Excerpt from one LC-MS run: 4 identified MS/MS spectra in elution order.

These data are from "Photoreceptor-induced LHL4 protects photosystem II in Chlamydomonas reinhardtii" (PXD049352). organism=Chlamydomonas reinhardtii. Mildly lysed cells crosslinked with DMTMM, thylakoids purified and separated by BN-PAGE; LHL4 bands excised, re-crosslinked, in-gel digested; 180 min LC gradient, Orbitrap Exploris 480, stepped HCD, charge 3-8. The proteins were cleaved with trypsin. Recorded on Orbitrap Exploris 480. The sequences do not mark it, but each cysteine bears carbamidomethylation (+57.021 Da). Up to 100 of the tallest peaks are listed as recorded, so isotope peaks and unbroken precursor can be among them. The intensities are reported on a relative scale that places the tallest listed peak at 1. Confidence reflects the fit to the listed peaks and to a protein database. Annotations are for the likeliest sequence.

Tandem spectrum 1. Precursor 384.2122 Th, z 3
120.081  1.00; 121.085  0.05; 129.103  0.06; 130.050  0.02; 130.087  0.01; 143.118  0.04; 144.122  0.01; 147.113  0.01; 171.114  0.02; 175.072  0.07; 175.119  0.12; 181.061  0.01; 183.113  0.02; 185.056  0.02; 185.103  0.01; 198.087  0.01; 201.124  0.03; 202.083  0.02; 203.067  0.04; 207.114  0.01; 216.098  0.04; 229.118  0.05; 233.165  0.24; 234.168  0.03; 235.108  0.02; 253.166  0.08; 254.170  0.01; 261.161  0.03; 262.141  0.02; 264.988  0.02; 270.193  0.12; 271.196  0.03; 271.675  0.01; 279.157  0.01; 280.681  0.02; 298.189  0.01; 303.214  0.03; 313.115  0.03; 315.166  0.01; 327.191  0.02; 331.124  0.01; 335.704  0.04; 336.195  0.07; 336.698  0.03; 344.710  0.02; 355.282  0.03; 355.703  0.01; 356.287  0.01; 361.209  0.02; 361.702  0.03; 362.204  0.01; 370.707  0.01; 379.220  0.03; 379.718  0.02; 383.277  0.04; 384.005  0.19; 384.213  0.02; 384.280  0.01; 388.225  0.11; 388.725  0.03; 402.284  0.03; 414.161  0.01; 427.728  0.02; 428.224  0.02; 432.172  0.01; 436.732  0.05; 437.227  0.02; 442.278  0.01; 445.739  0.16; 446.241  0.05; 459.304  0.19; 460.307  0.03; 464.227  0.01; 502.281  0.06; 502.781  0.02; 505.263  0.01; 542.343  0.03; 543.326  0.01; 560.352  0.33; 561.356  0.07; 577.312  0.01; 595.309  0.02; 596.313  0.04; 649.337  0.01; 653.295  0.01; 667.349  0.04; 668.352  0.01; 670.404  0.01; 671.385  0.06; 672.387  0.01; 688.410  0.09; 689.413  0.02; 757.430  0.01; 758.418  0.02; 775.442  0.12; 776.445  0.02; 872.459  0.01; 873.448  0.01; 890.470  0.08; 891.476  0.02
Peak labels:
175.119,y(1)
303.214,y(2)
402.284,y(3)
459.304,y(4)
560.352,y(5)
280.681,y(5)^2+
688.410,y(6)
344.710,y(6)^2+
775.442,y(7)
388.225,y(7)^2+
890.470,y(8)
445.739,y(8)^2+
502.281,y(9)^2+
261.161,b(2)
442.278,y(4)-NH3
542.343,y(5)-H2O
543.326,y(5)-NH3
271.675,y(5)-H2O^2+
670.404,y(6)-H2O
671.385,y(6)-NH3
335.704,y(6)-H2O^2+
336.195,y(6)-NH3^2+
757.430,y(7)-H2O
758.418,y(7)-NH3
379.220,y(7)-H2O^2+
872.459,y(8)-H2O
873.448,y(8)-NH3
436.732,y(8)-H2O^2+
437.227,y(8)-NH3^2+
233.165,a(2)
384.213,prec^3+
175.072,internal-DS-CO
185.056,internal-DS-H2O
198.087,internal-SQ-H2O
201.124,internal-LD-CO
203.067,internal-DS
216.098,internal-SQ
229.118,internal-LD
313.115,internal-DSQ-H2O
331.124,internal-DSQ
432.172,internal-DSQT
120.081,imm(F)
121.085,imm(F) isotope
234.168,a(2) isotope
336.698,y(6)-NH3^2+ isotope
388.725,y(7)^2+ isotope
446.241,y(8)^2+ isotope
460.307,y(4) isotope
502.781,y(9)^2+ isotope
561.356,y(5) isotope
672.387,y(6)-NH3 isotope
689.413,y(6) isotope
776.445,y(7) isotope
891.476,y(8) isotope
Top hit: FLDSQTGVKR
How sure: very strong
Modified residues: none | Monoisotopic mass: 1149.6142 Da | Precursor error: +0.5 ppm | Species: Chlamydomonas reinhardtii

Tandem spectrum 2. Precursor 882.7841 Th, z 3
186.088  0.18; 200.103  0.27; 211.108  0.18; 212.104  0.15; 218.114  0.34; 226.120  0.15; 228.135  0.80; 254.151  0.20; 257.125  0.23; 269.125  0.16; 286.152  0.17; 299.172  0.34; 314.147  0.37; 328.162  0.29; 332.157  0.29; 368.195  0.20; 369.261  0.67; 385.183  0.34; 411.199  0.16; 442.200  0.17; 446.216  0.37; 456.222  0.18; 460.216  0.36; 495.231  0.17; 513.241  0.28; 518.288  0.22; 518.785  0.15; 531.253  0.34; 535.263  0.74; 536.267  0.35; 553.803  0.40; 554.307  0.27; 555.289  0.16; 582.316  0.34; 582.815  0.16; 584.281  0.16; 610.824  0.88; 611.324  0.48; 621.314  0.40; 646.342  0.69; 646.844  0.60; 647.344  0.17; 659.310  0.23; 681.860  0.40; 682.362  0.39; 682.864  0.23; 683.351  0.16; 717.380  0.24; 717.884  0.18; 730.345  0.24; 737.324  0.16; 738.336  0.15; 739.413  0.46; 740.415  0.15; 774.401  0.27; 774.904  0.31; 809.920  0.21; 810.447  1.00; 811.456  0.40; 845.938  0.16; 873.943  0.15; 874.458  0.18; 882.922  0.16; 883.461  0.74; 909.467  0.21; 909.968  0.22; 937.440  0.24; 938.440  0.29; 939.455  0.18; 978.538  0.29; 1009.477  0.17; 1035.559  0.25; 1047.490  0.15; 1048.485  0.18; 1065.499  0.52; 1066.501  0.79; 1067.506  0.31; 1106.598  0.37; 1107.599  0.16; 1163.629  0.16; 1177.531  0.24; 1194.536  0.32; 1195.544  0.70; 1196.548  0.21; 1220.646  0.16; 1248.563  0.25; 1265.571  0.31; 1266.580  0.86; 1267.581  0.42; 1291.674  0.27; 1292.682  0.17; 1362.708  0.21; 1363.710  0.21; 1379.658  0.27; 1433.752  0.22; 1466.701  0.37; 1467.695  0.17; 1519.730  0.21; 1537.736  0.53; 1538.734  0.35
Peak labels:
218.114,y(2)
332.157,y(4)
460.216,y(6)
531.253,y(7)
659.310,y(9)
730.345,y(10)
369.261,b(3)
739.413,b(7)
810.447,b(8)
978.538,b(10)
1035.559,b(11)
518.288,b(11)^2+
1106.598,b(12)
553.803,b(12)^2+
582.316,b(13)^2+
1220.646,b(14)
610.824,b(14)^2+
1291.674,b(15)
646.342,b(15)^2+
1362.708,b(16)
681.860,b(16)^2+
1433.752,b(17)
717.380,b(17)^2+
774.401,b(19)^2+
809.920,b(20)^2+
873.943,b(22)^2+
909.467,b(23)^2+
200.103,y(2)-H2O
257.125,y(3)-H2O
314.147,y(4)-H2O
1466.701,y(21)-NH3
186.088,internal-GAG
226.120,internal-PAG
228.135,internal-GAV
299.172,internal-AGAV
411.199,internal-PAGAGG
554.307,b(12)^2+ isotope
582.815,b(13)^2+ isotope
611.324,b(14)^2+ isotope
646.844,b(15)^2+ isotope
647.344,b(15)^2+ 2nd isotope
682.362,b(16)^2+ isotope
682.864,b(16)^2+ 2nd isotope
717.884,b(17)^2+ isotope
740.415,b(7) isotope
774.904,b(19)^2+ isotope
811.456,b(8) isotope
909.968,b(23)^2+ isotope
1107.599,b(12) isotope
1292.682,b(15) isotope
1363.710,b(16) isotope
1467.695,y(21)-NH3 isotope
Top hit: RLVPASDAPAGAGGAAAGGAAGAVAGAAGAGGAQ
How sure: very strong
Modified residues: none | Monoisotopic mass: 2645.3270 Da | Precursor error: +1.3 ppm | Species: Chlamydomonas reinhardtii

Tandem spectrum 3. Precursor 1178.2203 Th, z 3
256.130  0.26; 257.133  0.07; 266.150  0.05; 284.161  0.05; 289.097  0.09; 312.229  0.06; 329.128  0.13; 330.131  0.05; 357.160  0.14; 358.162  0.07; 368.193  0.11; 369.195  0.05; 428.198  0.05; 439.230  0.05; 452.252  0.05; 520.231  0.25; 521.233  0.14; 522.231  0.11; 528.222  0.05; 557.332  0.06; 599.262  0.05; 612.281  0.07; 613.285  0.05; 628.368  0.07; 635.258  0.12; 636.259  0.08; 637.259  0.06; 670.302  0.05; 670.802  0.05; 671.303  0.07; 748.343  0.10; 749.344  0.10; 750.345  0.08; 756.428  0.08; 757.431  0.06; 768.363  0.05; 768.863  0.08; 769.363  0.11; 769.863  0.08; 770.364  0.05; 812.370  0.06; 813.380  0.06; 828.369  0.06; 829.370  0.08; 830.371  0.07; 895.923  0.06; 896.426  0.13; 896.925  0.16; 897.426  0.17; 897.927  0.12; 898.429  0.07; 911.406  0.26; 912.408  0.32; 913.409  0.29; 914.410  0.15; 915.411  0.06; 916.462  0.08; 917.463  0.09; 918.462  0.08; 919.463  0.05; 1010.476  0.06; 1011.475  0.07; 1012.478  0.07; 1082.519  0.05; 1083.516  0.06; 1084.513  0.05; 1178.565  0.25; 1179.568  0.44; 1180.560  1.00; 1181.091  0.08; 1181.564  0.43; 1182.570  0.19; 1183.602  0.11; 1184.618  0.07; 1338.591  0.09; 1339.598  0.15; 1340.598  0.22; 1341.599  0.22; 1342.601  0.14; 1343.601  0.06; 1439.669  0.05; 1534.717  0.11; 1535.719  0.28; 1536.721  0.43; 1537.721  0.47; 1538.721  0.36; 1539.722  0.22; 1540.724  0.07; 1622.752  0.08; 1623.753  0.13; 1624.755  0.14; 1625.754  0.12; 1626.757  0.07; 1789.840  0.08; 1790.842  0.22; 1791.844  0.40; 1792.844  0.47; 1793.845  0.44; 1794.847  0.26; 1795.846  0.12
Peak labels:
520.231,y(4)
635.258,y(5)
748.343,y(6)
911.406,y(7)
1010.476,y(8)
1338.591,y(11)
1534.717,y(13)
1789.840,y(16)
312.229,b(3)
557.332,b(6)
628.368,b(7)
756.428,b(8)
916.462,b(9)
521.233,y(4) isotope
636.259,y(5) isotope
637.259,y(5) 2nd isotope
749.344,y(6) isotope
750.345,y(6) 2nd isotope
757.431,b(8) isotope
917.463,b(9) isotope
918.462,b(9) 2nd isotope
919.463,b(9) 3rd isotope
1011.475,y(8) isotope
1012.478,y(8) 2nd isotope
Top hit: VVLSSAAQCPAAQATCGAPASPVCPAVYLDCQGR
How sure: strong
Modified residues: only the fixed ones | Monoisotopic mass: 3531.6367 Da | Precursor error: +0.7 ppm | Species: Chlamydomonas reinhardtii

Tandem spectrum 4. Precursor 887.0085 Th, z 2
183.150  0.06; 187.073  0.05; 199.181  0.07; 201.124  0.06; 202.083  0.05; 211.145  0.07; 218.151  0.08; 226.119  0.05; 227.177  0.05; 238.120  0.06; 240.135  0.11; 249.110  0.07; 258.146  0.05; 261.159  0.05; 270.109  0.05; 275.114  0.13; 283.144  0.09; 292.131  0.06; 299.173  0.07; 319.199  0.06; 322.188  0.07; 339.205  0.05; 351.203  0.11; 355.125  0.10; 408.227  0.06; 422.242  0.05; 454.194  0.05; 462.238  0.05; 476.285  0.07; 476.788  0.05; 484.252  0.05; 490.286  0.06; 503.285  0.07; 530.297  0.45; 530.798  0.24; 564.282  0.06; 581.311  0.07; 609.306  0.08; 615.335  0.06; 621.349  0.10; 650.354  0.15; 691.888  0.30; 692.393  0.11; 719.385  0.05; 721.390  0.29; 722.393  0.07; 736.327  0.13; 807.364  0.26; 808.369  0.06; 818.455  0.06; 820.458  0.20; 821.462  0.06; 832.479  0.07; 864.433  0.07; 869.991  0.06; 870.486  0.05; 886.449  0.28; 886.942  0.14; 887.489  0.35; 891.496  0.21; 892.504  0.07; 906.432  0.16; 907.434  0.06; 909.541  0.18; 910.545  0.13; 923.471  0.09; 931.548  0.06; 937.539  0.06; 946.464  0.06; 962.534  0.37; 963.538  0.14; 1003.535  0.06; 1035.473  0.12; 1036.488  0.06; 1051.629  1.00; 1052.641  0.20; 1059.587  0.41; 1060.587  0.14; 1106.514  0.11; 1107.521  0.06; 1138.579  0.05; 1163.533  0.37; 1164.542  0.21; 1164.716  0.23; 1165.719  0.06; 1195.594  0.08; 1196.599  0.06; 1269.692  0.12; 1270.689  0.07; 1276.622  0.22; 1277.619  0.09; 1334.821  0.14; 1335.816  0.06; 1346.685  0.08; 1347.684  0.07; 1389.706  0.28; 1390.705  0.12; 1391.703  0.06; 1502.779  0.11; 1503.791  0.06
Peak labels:
1051.629,y(10)
1164.716,y(11)
1334.821,y(13)
609.306,b(5)
283.144,a(2)
581.311,a(5)
1052.641,y(10) isotope
1165.719,y(11) isotope
1335.816,y(13) isotope
Top hit: FYQGLLPALIQGPLSR
How sure: strong
Modified residues: none | Monoisotopic mass: 1771.9985 Da | Precursor error: +2.2 ppm | Species: Chlamydomonas reinhardtii